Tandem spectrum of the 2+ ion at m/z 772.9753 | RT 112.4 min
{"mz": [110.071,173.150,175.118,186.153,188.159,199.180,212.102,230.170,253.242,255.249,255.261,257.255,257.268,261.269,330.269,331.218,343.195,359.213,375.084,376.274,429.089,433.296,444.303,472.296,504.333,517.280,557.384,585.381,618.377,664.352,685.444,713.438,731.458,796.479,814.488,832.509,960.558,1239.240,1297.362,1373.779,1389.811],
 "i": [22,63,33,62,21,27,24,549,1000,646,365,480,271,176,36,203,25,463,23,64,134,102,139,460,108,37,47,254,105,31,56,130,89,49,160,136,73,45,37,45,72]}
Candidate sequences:
1) (tmt)-ELIQTLNAGK(tmt)	confident
Formula: C63[13C]8H123N15[15N]2O20; Precursor mass error: +1.4 ppm; Explained intensity: 47%; Bonds covered: 9 of 9; Protein match: Triosephosphate isomerase (A0A3Q2DJX4); Protein positions: 22-31; Peptide ends: one end was not made by the enzyme; Stretches of unproven order: none
Fragment assignments:
intact tag: 230.170
a1: 331.218
int IQT: 343.195
b1: 359.213
y1: 376.274
y2: 433.296
a2: 444.303
b2: 472.296
y3: 504.333
a3: 557.384
b3: 585.381
y4: 618.377
a4: 685.444
b4: 713.438
y5: 731.458
b5-18: 796.479
b5: 814.488
y6: 832.509
y7: 960.558

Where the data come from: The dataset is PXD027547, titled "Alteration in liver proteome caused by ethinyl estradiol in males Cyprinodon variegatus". Derived from Cyprinodon variegatus. Experimental condition: run type: fraction series; material: liver; sex: male; TMT mix: 5 ethinyl estradiol 100 ng/L pools and 5 solvent control (DMSO) pools; time: 7 days exposure. The protein sample was treated with trypsin for digestion. The measurements were made on LTQ Orbitrap Elite.